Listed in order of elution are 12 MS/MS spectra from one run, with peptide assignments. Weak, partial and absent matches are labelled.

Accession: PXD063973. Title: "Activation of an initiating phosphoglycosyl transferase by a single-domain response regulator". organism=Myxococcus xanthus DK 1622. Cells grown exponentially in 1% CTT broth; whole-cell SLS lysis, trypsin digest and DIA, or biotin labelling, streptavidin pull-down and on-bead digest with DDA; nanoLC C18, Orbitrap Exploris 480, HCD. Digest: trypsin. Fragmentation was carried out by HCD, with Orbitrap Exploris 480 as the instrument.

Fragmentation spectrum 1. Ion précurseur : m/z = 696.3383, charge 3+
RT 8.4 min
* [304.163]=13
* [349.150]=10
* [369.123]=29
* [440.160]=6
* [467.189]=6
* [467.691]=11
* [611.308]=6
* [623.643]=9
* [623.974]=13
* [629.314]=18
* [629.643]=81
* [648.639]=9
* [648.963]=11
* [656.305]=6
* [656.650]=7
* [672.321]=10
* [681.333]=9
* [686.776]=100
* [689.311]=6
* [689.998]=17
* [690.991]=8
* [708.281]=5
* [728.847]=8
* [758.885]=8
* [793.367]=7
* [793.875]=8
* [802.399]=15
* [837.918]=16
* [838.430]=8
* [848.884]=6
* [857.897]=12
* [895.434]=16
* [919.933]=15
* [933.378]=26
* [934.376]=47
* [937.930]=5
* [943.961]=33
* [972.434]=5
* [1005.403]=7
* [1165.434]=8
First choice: SNPNASADDVKSHAESTTKK (tentative, 60%)
Labelled peaks:
y18³⁺: 629.314
y16²⁺: 837.918
y15²⁺: 802.399
y15-NH3²⁺: 793.875
y14²⁺: 758.885
b14-NH3²⁺: 689.311
b5-NH3: 467.189

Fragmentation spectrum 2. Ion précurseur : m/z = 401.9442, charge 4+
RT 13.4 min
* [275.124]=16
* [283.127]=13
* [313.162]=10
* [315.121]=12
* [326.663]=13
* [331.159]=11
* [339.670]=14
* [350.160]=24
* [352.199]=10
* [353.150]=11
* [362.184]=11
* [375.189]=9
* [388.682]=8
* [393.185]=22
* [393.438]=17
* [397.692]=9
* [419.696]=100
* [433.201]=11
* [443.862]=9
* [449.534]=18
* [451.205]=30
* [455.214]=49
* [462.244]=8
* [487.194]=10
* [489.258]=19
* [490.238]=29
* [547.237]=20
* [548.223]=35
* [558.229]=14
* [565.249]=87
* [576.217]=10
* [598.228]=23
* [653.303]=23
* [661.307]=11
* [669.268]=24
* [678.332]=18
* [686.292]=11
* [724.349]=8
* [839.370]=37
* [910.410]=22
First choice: QLQHYADALNTHHG (fairly confident, 90%)
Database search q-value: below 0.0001
Labelled peaks:
b7-H2O²⁺: 419.696
y5: 565.249
y12³⁺: 455.214
b7-NH3: 839.370
y5-NH3: 548.223
y4: 451.205
b4-NH3: 490.238
y3: 350.160
b5-NH3: 653.303
b8-NH3: 910.410
y5-H2O: 547.237
b4-H2O: 489.258
y6: 678.332
int. HH: 275.124
y6²⁺: 339.670
b5-H2O²⁺: 326.663
y5²⁺: 283.127
y6-NH3²⁺: 331.159
b6-H2O²⁺: 362.184
y6-NH3: 661.307
b3-H2O: 352.199
int. HYAD: 487.194
precursor-NH3⁴⁺: 397.692
y7²⁺: 375.189
b6-NH3: 724.349

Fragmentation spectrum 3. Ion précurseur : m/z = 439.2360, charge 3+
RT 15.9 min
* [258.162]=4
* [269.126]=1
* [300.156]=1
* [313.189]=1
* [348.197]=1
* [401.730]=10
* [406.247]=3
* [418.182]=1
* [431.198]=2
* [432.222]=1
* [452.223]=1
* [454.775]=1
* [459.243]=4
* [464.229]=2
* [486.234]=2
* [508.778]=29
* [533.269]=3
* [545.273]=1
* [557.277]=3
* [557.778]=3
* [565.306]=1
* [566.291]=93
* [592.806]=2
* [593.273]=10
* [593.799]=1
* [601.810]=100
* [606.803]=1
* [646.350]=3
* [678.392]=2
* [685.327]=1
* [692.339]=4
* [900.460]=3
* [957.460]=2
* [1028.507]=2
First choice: LADVDRLTQER (confident, 99%)
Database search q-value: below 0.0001
Labelled peaks:
y10²⁺: 601.810
y9²⁺: 566.291
y8²⁺: 508.778
y6²⁺: 401.730
y7²⁺: 459.243
y9-NH3²⁺: 557.778
y7-NH3: 900.460
y4: 533.269
y5: 646.350
y10-H2O²⁺: 592.806
y3: 432.222
b3: 300.156
Probable co-eluting peptide: WVEASMR, 2+, precursor 439.71. Ions: y4 464.229, b4 486.234, y5 593.273, y6 692.339

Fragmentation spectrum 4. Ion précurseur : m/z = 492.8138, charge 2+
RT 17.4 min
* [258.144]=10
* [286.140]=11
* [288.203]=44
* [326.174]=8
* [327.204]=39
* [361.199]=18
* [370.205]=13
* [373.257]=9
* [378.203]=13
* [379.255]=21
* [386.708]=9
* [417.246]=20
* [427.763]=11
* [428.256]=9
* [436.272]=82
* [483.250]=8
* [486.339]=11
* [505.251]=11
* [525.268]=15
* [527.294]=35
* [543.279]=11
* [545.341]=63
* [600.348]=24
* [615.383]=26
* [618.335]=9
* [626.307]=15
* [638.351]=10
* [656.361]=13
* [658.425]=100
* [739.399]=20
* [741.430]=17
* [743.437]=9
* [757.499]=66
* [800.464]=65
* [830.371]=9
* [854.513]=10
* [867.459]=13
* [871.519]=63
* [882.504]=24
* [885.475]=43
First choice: INVIKEIR (confident, 99%)
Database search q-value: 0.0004
Labelled peaks:
y5: 658.425
y7²⁺: 436.272
y6: 757.499
y4: 545.341
y2: 288.203
b3: 327.204
y6²⁺: 379.255
y3: 417.246
y7-NH3²⁺: 427.763
y7-NH3: 854.513
int. KE: 258.144
Probable co-eluting peptide: LAGQEIVVR, 2+, precursor 492.80. Ions: y3 373.257, y4 486.339, y5 615.383, y6 743.437, y7 800.464

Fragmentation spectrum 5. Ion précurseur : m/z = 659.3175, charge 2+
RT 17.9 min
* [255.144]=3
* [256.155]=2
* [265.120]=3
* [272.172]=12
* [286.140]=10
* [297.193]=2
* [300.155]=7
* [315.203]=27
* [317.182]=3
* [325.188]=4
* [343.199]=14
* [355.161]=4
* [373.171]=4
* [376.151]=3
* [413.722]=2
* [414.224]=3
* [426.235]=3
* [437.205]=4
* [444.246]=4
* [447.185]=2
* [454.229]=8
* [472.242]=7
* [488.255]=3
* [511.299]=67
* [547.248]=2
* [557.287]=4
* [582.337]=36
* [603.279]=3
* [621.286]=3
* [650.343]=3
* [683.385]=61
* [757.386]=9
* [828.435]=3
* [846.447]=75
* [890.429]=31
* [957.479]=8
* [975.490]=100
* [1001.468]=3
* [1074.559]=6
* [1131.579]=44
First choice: GELQPATEDMVK (fairly confident, 90%)
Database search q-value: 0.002
Labelled peaks:
y10: 1131.579
y8: 890.429
b3: 300.155
y10-H2O²⁺: 557.287
y8-NH3²⁺: 437.205
y5: 621.286
y9-NH3: 1001.468
y5-H2O: 603.279

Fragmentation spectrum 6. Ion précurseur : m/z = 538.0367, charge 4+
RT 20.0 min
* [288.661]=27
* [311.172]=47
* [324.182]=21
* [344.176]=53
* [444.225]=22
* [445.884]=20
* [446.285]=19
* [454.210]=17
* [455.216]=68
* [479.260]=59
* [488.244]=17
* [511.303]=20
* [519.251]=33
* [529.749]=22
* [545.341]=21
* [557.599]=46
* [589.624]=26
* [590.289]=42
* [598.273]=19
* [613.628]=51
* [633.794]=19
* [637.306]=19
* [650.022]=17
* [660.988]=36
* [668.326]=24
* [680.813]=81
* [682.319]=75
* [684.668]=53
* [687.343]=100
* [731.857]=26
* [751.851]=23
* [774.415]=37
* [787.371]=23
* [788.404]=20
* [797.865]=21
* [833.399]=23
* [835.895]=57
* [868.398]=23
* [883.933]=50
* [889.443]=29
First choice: AVVITGAGDKAFC[Carbamidomethyl]AGADLKER (tentative, 60%)
Labelled peaks:
y17²⁺: 883.933
y13-H2O²⁺: 731.857
y17³⁺: 589.624
y16²⁺: 833.399
y4: 545.341
b13-NH3²⁺: 637.306

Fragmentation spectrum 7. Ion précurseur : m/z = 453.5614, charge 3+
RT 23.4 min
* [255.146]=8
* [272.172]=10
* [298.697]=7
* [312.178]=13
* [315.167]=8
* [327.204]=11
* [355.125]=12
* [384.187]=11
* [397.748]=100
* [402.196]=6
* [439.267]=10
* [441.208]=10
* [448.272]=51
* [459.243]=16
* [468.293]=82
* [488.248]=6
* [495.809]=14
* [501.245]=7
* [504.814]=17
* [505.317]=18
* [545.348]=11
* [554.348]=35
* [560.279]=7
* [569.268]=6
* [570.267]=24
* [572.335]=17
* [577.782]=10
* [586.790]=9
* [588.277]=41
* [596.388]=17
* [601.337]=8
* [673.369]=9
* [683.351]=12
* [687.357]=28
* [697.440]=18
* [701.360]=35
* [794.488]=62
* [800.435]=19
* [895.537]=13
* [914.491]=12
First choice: SVEENLDLFHR (confident, 99%)
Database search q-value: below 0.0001
Labelled peaks:
y5: 687.357
y6: 800.435
y4: 572.335
y3: 459.243
y2: 312.178
y7: 914.491
y9-H2O²⁺: 577.782
y9²⁺: 586.790

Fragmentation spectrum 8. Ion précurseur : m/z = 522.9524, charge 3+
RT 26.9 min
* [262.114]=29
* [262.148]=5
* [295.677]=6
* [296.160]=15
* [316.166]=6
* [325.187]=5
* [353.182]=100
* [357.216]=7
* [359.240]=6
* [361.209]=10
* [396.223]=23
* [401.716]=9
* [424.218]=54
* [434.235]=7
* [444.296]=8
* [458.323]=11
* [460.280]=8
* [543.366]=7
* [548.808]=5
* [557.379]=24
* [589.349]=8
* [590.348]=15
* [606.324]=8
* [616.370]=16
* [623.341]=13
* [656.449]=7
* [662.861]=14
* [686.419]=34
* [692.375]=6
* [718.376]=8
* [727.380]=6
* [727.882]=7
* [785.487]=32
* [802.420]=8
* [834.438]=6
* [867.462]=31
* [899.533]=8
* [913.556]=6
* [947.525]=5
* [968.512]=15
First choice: LELDKTPFYVVDK (confident, 99%)
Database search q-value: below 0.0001
Labelled peaks:
y7: 867.462
y8: 968.512
y11²⁺: 662.861
y5: 623.341
y3: 361.209
y4: 460.280
y12-H2O²⁺: 718.376
y10²⁺: 606.324
y12²⁺ isotope: 727.882
y7²⁺: 434.235
int. LDK: 357.216
y12²⁺: 727.380
y9²⁺: 548.808

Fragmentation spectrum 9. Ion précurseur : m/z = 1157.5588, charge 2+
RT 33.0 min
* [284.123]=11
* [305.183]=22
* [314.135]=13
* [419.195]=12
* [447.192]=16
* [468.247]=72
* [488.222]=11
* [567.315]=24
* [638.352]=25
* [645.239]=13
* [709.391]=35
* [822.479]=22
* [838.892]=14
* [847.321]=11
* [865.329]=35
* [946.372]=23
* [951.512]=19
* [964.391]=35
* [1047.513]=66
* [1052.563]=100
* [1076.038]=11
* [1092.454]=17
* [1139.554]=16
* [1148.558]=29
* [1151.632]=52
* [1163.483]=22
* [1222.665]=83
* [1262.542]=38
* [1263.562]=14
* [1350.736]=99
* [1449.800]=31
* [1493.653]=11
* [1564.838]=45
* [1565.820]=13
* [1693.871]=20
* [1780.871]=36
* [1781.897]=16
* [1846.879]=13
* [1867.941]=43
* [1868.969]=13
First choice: YGPESSEDVQAVTELAAVYSAK (confident, 99%)
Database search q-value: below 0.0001
Labelled peaks:
y10: 1052.563
y13: 1350.736
y12: 1222.665
y4: 468.247
y20²⁺: 1047.513
y11: 1151.632
y15: 1564.838
y18: 1867.941
b12: 1262.542
y17: 1780.871
y7: 709.391
b9: 964.391
b8: 865.329
y14: 1449.800
precursor-H2O²⁺: 1148.558
y6: 638.352
y5: 567.315
b9-H2O: 946.372
y3: 305.183
y8: 822.479
b11: 1163.483
y16: 1693.871
y9: 951.512
b10: 1092.454
b4: 447.192
int. PES: 314.135
b18: 1846.879
int. PESSED: 645.239
a4: 419.195
int. GPE: 284.123
y21²⁺: 1076.038
b8-H2O: 847.321

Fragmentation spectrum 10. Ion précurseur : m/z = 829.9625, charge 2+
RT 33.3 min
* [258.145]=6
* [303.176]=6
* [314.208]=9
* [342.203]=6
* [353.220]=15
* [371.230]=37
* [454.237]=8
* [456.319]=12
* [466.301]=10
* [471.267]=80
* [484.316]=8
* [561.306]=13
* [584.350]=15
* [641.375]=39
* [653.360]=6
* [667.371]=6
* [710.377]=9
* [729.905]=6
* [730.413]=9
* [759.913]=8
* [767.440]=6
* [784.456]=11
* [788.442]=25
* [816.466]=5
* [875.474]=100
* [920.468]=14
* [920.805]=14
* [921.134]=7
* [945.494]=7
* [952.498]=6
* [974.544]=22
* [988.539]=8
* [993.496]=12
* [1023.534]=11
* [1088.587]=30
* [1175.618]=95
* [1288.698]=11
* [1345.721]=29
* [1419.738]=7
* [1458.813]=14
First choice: TVLGISNVSFGLPAAGR (confident, 99%)
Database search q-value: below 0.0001
Labelled peaks:
y9: 875.474
y12: 1175.618
y5: 471.267
y7: 641.375
b4: 371.230
y11: 1088.587
y14: 1345.721
y8: 788.442
y10: 974.544
y6: 584.350
b4-H2O: 353.220
y15: 1458.813
a5: 456.319
b8: 784.456
y13: 1288.698
b5-H2O: 466.301
b3: 314.208
y15²⁺ isotope: 730.413
b5: 484.316
y5-NH3: 454.237
y3: 303.176
b8-NH3: 767.440
int. GIS: 258.145
b7-H2O: 667.371
y15²⁺: 729.905

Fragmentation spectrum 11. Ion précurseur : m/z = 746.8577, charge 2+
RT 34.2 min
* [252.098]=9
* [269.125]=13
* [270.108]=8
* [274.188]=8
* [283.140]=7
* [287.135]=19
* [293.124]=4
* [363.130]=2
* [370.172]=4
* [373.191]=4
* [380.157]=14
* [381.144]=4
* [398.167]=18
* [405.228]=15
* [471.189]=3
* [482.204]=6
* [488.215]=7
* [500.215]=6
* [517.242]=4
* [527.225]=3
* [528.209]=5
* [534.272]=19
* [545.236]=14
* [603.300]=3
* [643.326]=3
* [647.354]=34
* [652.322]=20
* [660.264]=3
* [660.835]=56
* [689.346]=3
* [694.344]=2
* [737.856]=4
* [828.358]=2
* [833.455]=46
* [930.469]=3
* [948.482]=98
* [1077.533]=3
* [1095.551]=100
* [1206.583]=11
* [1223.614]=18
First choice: DGPQFDSVLEMVR (confident, 99%)
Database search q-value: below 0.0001
Labelled peaks:
y9: 1095.551
y8: 948.482
y11²⁺: 660.835
y7: 833.455
y5: 647.354
y11-NH3²⁺: 652.322
y4: 534.272
b4: 398.167
y10: 1223.614
y3: 405.228
b5: 545.236
b4-H2O: 380.157
y10-NH3: 1206.583
b3-H2O: 252.098
y2: 274.188
b3: 270.108
int. PQFD: 488.215
int. GPQ: 283.140
b5-NH3: 528.209
a4: 370.172
precursor-H2O²⁺: 737.856
b4-NH3: 381.144
y4-NH3: 517.242
y12²⁺: 689.346
y9-H2O: 1077.533
y10-H2O²⁺: 603.300
y8-H2O: 930.469
b5-H2O: 527.225
b6: 660.264
b8-H2O: 828.358

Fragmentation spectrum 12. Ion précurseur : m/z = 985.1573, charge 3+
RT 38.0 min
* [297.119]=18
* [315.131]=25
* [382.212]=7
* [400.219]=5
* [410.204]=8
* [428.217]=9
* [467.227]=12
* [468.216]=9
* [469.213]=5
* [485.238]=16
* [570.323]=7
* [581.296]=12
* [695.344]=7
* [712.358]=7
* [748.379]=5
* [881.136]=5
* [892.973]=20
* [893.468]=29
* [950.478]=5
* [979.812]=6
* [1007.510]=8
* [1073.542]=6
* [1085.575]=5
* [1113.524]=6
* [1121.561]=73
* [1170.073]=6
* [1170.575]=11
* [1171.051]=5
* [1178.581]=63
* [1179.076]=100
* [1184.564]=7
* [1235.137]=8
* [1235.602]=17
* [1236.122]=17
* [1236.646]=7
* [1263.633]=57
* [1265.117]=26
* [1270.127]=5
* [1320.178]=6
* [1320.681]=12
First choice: EANLGINPMNDGEMIRLPFPPLTEER (fairly confident, 90%)
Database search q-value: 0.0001
Labelled peaks:
y20²⁺ isotope: 1179.076
y19²⁺: 1121.561
y20²⁺: 1178.581
y22²⁺: 1263.633
y15²⁺ isotope: 893.468
b3: 315.131
y15²⁺: 892.973
b3-H2O: 297.119
b5: 485.238
y23²⁺ isotope: 1320.681
b5-H2O: 467.227
b6-NH3: 581.296
y20-NH3²⁺ isotope: 1170.575
b4: 428.217
b5-NH3: 468.216
b4-H2O: 410.204
y17²⁺: 1007.510
y21²⁺: 1235.137
b7-NH3: 695.344
int. GINP: 382.212
b7: 712.358
y20-NH3²⁺: 1170.073
y23²⁺: 1320.178
y9: 1085.575
a4: 400.219
y16²⁺: 950.478